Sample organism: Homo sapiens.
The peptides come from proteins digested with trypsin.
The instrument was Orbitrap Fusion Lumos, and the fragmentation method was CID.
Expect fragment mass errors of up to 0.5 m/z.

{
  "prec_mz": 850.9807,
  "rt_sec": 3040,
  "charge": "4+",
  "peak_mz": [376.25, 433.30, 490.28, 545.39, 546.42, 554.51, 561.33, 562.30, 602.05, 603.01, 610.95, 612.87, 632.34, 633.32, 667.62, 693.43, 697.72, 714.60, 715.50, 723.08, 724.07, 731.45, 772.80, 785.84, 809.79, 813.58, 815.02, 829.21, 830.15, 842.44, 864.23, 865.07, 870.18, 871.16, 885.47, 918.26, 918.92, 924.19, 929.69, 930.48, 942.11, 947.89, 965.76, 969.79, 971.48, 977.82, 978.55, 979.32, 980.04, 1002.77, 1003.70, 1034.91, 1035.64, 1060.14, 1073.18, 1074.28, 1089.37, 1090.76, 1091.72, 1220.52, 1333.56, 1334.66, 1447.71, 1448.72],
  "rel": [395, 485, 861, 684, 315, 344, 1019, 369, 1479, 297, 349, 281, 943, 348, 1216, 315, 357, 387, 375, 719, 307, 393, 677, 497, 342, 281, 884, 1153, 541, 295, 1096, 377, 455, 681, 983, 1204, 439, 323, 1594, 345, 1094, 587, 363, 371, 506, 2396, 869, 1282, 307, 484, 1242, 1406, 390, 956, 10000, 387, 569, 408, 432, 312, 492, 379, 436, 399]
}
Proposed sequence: (tmt)-AM(ox)EGTIDGSLINPTVIVDPFQILVAANK(tmt) (probable, 90%)
PTMs: a TMT 6/10/11-plex tag on the N-terminus, oxidation on M2 and a TMT 6/10/11-plex tag on K28
Intensity explained: 34%
Bonds covered: 11 of 27
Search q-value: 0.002
Protein's organism: Homo sapiens
Neutral mass: 3399.894 Da
Peak labels: 376.25 is y1, 490.28 is y2, 561.33 is y3, 562.30 is y3 13C, 632.34 is y4, 633.32 is y4 13C, 667.62 is b11++, 723.08 is y11++, 731.45 is y5, 829.21 is y13++, 864.23 is b15-H2O++, 929.69 is b16++, 977.82 is y16++, 979.32 is b17++, 1034.91 is y17++, 1220.52 is b10, 1333.56 is b11, 1334.66 is b11 13C, 1447.71 is b12, 1448.72 is b12 13C